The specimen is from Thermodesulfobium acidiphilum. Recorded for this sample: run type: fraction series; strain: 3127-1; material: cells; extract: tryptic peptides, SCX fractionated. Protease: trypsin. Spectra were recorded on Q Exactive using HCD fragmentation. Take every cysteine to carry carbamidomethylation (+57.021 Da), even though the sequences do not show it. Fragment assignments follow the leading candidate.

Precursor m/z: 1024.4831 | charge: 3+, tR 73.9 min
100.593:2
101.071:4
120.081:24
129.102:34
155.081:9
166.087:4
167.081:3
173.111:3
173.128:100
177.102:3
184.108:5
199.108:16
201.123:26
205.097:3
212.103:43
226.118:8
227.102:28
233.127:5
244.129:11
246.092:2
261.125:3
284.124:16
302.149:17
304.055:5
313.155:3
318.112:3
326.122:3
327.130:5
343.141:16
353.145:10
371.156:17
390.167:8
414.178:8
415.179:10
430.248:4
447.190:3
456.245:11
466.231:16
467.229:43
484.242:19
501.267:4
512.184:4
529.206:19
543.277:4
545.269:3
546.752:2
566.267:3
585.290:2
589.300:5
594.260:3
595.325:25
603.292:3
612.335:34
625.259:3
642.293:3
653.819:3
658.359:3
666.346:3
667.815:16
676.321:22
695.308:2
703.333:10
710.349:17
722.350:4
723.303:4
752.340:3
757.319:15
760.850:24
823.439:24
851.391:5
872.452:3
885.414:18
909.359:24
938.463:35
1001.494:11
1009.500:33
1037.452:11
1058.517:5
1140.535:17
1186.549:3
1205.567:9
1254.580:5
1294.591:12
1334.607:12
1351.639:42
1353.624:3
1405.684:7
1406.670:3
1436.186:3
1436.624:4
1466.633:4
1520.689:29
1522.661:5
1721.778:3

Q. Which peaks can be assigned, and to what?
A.
- 166.087: y_1 +F
- 313.155: y_2 +F
- 467.229: y_4 +PG
- 595.325: y_5 +K
- 710.349: y_6 +D
- 823.439: y_7 +L
- 938.463: y_8 +D
- 1009.500: y_9 +A
- 1140.535: y_10 +M
- 1254.580: y_11 +N
- 1351.639: y_12 +P
- 676.321: y_12++
- 1294.591: y_23++
- 1436.186: y_26++ +PEG
- 201.123: b_2 +TV
- 484.242: b_5 +PEG
- 1405.684: b_13
- 1334.607: y_12-NH3
- 667.815: y_12-NH3++
- 1520.689: y_14-NH3
- 760.850: y_14-NH3++
- 466.231: b_5-H2O
- 666.346: b_7-H2O
- 173.128: a_2
- 456.245: a_5
- 155.081: PG internal
- 177.102: GF-CO internal
- 184.108: PN-CO internal
- 199.108: PE-CO internal
- 205.097: GF internal
- 212.103: PN internal
- 227.102: PE internal
- 233.127: PY-CO internal
- 244.129: DK internal
- 246.092: NM internal
- 261.125: PY internal
- 284.124: PEG internal
- 302.149: PGF internal
- 318.112: MAD internal
- 327.130: DPN internal
- 343.141: PNM internal
- 371.156: PEGS internal
- 390.167: PYE internal
- 414.178: PNMA internal
- 415.179: ADLD internal
- 430.248: KPGF internal
- 447.190: PYEG internal
- 529.206: PNMAD internal
- 594.260: PYEGF internal
- 612.335: PEGSIK internal
- 642.293: PNMADL internal
- 723.303: PYEGFE internal
- 120.081: imm. F

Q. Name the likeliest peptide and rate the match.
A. TVPEGSIKPYEGFEADPNMADLDKPGFF
P(correct): 0.99

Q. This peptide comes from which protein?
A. Dissimilatory adenylylsulfate reductase beta subunit (TDSAC_1571, A0A2R4W267), residues 106 to 133.

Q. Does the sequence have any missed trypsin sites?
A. Zero missed sites.

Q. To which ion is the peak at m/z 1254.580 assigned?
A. m/z 1254.580 corresponds to y_11, i.e. the last 11 residues (NMADLDKPGFF), charge 1+.

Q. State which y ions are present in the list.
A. y1, y2, y4, y5, y6, y7, y8, y9, y10, y11, y12, y23 and y26.